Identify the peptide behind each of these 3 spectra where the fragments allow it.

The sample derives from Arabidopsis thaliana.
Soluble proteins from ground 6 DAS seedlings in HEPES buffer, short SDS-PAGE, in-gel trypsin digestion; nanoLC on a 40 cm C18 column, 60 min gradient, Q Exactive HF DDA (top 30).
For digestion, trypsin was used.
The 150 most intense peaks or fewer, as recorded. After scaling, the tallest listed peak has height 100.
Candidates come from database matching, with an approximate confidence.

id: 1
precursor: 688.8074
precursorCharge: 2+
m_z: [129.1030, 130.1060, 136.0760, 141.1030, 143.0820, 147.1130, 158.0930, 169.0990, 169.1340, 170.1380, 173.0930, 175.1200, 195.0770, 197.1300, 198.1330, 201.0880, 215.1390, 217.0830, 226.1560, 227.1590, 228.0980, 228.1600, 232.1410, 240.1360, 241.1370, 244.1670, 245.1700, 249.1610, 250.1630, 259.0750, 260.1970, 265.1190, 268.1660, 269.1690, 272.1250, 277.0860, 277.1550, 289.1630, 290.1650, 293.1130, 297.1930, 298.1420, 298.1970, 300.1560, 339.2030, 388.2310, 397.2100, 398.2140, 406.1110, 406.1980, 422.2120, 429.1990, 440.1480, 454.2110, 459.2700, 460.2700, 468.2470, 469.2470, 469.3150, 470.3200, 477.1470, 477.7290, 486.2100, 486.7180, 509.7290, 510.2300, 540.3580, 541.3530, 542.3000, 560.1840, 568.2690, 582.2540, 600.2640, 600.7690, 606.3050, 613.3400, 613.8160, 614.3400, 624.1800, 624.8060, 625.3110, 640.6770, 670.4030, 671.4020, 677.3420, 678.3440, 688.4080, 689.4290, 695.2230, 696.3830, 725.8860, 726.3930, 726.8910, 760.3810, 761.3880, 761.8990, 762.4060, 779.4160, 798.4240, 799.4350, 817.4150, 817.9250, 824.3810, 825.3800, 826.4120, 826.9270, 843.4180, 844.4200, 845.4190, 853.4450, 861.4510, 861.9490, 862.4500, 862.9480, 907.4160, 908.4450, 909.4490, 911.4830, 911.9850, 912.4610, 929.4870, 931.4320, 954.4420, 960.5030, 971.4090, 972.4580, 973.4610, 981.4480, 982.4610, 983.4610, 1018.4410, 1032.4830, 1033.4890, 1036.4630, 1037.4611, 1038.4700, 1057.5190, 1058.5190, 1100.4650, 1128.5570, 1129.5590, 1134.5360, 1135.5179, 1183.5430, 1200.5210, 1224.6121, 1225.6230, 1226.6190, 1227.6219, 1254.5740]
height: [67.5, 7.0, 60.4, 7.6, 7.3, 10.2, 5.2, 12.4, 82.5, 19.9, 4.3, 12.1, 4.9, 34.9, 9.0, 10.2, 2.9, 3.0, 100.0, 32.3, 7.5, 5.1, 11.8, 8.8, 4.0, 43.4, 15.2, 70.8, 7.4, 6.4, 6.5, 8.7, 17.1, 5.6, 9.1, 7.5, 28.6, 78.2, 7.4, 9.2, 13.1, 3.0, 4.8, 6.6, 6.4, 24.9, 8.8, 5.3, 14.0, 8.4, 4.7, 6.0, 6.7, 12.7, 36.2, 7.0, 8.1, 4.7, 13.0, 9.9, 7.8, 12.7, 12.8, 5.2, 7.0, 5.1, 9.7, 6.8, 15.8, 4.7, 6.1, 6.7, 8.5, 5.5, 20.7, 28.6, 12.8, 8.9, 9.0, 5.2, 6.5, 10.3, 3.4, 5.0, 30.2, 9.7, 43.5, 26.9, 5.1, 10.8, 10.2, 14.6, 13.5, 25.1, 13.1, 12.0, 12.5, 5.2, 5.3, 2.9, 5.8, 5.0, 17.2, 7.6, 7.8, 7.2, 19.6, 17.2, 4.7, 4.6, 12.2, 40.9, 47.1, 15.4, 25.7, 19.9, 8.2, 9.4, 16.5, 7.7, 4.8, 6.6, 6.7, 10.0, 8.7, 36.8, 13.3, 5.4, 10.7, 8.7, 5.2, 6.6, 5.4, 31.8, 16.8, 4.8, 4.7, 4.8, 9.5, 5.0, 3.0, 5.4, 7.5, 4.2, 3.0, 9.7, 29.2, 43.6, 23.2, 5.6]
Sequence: IYEMM(diox)AM(ox)AVGGR (55%) / IYEM(diox)MAM(ox)AVGGR (35%)
The peaks do not settle the modification site.
Measured neutral mass: 1375.600 Da
Fragment assignments, assuming the first:
mz,ion
175.1200,y_1
232.1410,y_2
289.1630,y_3
388.2310,y_4
459.2700,y_5
606.3050,y_6
677.3420,y_7
971.4090,y_9
486.2100,y_9^2
1100.4650,y_10
277.1550,b_2
406.1980,b_3
158.0930,y_1-NH3
613.3400,y_7-CH4SO
907.4160,y_9-CH4SO
454.2110,y_9-CH4SO^2
1036.4630,y_10-CH4SO
249.1610,a_2
136.0760,immonium Y
250.1630,a_2+i
290.1650,y_3+i
460.2700,y_5+i
614.3400,y_7-CH4SO+i
678.3440,y_7+i
1037.4611,y_10-CH4SO+i
1038.4700,y_10-CH4SO+2i

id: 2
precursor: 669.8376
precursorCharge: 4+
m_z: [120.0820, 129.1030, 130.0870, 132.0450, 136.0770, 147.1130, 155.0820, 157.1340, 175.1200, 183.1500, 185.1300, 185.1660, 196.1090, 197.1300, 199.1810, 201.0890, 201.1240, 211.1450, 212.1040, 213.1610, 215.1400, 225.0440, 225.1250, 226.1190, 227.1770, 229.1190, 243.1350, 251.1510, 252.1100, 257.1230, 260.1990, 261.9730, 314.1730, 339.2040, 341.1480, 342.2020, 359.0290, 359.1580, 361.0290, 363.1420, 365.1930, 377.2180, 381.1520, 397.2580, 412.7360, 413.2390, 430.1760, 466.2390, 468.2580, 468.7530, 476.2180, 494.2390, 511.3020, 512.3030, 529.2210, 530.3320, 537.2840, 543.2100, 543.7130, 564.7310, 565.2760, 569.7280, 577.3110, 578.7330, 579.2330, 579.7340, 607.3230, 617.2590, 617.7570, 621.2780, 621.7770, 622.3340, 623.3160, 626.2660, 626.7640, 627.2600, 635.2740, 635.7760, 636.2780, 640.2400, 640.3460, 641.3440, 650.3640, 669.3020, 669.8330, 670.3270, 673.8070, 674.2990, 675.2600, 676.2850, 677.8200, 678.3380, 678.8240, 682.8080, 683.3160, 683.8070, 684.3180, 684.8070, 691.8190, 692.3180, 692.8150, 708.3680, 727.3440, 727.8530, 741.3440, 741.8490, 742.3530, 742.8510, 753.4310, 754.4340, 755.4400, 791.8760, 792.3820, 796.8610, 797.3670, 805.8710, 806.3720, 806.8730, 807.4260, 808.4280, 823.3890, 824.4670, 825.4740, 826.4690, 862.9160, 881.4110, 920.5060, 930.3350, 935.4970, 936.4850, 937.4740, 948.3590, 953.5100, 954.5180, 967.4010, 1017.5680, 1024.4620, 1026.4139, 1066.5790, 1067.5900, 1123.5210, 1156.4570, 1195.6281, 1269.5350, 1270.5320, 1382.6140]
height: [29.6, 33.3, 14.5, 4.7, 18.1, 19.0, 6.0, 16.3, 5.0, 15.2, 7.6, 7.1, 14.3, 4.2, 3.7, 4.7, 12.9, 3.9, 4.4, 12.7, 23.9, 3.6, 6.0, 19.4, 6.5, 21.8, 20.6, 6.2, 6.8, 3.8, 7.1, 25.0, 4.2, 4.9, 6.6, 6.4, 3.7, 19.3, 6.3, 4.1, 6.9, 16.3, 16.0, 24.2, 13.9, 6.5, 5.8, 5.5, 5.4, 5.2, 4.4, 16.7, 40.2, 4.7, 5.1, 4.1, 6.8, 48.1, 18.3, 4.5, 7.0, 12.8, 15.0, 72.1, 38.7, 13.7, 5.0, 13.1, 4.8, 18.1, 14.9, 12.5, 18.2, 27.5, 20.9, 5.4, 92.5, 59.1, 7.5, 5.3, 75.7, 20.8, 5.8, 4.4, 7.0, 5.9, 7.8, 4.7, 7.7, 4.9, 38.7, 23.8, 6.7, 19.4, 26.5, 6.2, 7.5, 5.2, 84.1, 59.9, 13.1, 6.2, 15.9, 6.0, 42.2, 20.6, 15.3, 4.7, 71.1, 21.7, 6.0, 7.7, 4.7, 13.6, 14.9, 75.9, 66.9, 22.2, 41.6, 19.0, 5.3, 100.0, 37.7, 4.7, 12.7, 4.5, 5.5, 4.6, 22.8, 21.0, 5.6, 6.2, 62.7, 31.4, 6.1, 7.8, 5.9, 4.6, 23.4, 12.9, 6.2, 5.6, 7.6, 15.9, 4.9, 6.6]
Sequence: (fo)-SKDSNDGSEHALLVELEALENHLK (80%) / S(fo)KDSNDGSEHALLVELEALENHLK (10%)
The peaks do not settle the modification site.
Protein's organism: Arabidopsis thaliana; Measured neutral mass: 2675.321 Da
Fragment assignments, assuming the first:
mz,ion
147.1130,y_1
260.1990,y_2
397.2580,y_3
511.3020,y_4
640.3460,y_5
753.4310,y_6
377.2180,y_6^2
824.4670,y_7
412.7360,y_7^2
953.5100,y_8
1066.5790,y_9
1195.6281,y_10
359.1580,b_3
675.2600,b_6
948.3590,b_9
543.2100,b_10^2
1156.4570,b_11
578.7330,b_11^2
1269.5350,b_12
635.2740,b_12^2
1382.6140,b_13
691.8190,b_13^2
741.3440,b_14^2
805.8710,b_15^2
129.1030,y_1-H2O
130.0870,y_1-NH3
622.3340,y_5-H2O
623.3160,y_5-NH3
935.4970,y_8-H2O
936.4850,y_8-NH3
468.2580,y_8-H2O^2
468.7530,y_8-NH3^2
920.5060,y_16-H2O^2
226.1190,b_2-H2O
341.1480,b_3-H2O
930.3350,b_9-H2O
569.7280,b_11-H2O^2
626.2660,b_12-H2O^2
682.8080,b_13-H2O^2
796.8610,b_15-H2O^2
797.3670,b_15-NH3^2
669.8330,precursor^4
157.1340,int. AL-CO
185.1300,int. AL
185.1660,int. LV-CO
199.1810,int. LL-CO
201.0890,int. EA
201.1240,int. VE-CO
213.1610,int. LV
215.1400,int. EL-CO
225.1250,int. EL-H2O
227.1770,int. LL
229.1190,int. VE
243.1350,int. EL
251.1510,int. HL
252.1100,int. NH
314.1730,int. LEA
342.2020,int. LVE
363.1420,int. ENH-H2O
365.1930,int. NHL
381.1520,int. ENH
494.2390,int. LENH
413.2390,y_7^2+i
512.3030,y_4+i
543.7130,b_10^2+i
579.2330,b_11^2+i
579.7340,b_11^2+2i
626.7640,b_12-H2O^2+i
627.2600,b_12-H2O^2+2i
635.7760,b_12^2+i
636.2780,b_12^2+2i
641.3440,y_5+i
683.3160,b_13-H2O^2+i
692.3180,b_13^2+i
692.8150,b_13^2+2i
741.8490,b_14^2+i
742.3530,b_14^2+2i
742.8510,b_14^2+3i
754.4340,y_6+i
755.4400,y_6+2i
806.3720,b_15^2+i
806.8730,b_15^2+2i
825.4740,y_7+i
954.5180,y_8+i
1067.5900,y_9+i
1270.5320,b_12+i

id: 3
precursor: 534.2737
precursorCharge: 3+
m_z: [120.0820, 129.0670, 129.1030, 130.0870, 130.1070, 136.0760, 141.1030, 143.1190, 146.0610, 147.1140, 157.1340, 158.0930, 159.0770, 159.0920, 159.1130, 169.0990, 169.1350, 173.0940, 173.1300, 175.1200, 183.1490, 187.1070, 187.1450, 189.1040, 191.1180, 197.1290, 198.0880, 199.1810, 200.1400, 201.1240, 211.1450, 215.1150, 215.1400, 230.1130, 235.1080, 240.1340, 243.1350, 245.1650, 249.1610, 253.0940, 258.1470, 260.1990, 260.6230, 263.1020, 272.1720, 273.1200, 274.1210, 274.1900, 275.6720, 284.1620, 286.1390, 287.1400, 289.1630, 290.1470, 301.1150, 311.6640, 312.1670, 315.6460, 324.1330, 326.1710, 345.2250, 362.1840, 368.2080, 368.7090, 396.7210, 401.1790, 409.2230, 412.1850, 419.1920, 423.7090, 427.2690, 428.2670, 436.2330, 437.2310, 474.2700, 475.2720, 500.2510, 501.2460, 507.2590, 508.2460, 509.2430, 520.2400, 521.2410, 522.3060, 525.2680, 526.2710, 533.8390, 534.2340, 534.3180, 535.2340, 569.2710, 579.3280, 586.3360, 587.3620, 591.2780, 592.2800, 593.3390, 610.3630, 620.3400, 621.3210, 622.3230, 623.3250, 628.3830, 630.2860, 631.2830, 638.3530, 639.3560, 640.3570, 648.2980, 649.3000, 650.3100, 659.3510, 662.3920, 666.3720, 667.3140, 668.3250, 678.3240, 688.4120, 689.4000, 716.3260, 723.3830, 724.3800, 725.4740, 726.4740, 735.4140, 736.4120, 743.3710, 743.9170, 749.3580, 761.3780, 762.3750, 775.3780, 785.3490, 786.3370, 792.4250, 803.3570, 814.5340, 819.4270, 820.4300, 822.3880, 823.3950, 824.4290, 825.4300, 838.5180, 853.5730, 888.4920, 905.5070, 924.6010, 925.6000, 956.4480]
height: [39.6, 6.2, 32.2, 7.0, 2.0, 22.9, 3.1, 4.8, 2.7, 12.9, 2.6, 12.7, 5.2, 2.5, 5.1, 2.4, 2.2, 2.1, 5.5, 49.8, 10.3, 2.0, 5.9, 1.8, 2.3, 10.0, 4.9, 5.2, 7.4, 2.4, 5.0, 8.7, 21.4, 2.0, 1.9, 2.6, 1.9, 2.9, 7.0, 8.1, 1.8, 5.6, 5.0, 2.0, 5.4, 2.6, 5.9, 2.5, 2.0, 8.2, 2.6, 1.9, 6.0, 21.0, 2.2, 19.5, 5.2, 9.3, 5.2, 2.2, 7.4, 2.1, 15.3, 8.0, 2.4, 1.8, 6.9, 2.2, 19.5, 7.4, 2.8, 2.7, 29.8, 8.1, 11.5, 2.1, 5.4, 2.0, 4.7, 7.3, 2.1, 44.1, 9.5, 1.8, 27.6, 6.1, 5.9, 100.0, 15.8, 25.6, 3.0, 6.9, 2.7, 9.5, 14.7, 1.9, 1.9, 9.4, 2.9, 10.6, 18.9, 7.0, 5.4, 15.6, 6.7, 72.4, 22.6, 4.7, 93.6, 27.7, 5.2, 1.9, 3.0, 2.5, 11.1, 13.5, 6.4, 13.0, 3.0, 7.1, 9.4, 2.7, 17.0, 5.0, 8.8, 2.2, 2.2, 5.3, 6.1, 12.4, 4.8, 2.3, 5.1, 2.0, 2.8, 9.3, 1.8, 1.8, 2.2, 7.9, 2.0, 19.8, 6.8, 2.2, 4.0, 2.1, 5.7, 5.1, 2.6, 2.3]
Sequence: (cam)-INMVDLPLGATEDR (65%) / INM(cam)VDLPLGATEDR (5%) / none of these (30%)
The peaks do not settle the modification site.
Measured neutral mass: 1599.799 Da
Fragment assignments, assuming the first:
mz,ion
175.1200,y_1
290.1470,y_2
419.1920,y_3
520.2400,y_4
260.6230,y_4^2
591.2780,y_5
648.2980,y_6
761.3780,y_7
630.2860,b_5
743.3710,b_6
158.0930,y_1-NH3
273.1200,y_2-NH3
401.1790,y_3-H2O
315.6460,y_6-H2O^2
143.1190,a_1
230.1130,int. GAT
326.1710,int. DLP
521.2410,y_4+i
592.2800,y_5+i
649.3000,y_6+i
762.3750,y_7+i